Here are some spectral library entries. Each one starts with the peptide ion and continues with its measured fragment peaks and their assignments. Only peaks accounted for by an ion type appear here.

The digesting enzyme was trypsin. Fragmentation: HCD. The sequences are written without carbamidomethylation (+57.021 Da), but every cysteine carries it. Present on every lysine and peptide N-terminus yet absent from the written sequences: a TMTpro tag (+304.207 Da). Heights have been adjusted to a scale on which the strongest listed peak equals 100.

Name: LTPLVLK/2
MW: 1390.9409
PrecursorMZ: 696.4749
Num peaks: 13
305.212 25 cleaved tag
390.301 9 a_1
418.296 44 b_1
451.317 100 y_1
519.343 41 b_2
564.401 26 y_2
663.468 12 y_3
687.469 9 precursor-H2O(2+)
729.479 12 b_4
828.546 18 b_5
873.604 51 y_5
941.630 13 b_6
974.651 20 y_6
Confidence: 0.95